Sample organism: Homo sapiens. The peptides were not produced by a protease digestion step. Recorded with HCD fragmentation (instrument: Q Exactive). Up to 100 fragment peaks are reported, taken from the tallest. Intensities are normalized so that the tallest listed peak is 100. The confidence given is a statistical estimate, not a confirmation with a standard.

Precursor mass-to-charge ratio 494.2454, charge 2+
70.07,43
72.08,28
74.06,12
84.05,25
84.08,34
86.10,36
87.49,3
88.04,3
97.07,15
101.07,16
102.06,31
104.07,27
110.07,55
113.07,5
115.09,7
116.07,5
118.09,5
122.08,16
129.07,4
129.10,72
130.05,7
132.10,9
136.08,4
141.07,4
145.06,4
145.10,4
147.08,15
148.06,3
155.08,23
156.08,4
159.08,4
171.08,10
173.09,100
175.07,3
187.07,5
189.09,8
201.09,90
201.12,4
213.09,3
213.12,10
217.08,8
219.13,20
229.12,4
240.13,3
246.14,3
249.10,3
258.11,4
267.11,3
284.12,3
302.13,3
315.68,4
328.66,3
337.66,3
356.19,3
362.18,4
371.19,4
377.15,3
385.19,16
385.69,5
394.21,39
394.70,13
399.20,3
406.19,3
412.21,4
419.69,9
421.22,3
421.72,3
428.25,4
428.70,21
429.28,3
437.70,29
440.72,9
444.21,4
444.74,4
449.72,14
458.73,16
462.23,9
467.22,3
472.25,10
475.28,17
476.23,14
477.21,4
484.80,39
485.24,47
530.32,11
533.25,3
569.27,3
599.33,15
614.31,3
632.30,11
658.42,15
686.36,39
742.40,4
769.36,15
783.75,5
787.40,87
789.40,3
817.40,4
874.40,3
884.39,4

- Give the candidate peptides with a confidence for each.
  AETSSRHSL
Match probability: 99%

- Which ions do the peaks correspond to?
  132.10 y1, 219.13 y2, 356.19 y3, 599.33 y5, 686.36 y6, 787.40 y7, 394.21 y7(2+), 458.73 y8(2+), 201.09 b2, 302.13 b3, 632.30 b6, 769.36 b7, 428.70 b8(2+), 201.12 y2-H2O, 385.19 y7-H2O(2+), 385.69 y7-NH3(2+), 449.72 y8-H2O(2+), 284.12 b3-H2O, 419.69 b8-H2O(2+), 173.09 a2, 485.24 parent-H2O(2+), 147.08 int(SS-CO), 171.08 int(TS-H2O), 175.07 int(SS), 189.09 int(TS), 74.06 immonium T, 84.05 immonium E-H2O, 86.10 immonium L/I, 102.06 immonium E, 110.07 immonium H

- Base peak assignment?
  The peak at m/z 173.09 is the ion a2, which here means the first 2 residues (AE), charge 1+, minus CO.

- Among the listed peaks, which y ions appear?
  y1, y2, y3, y5, y6, y7 and y8.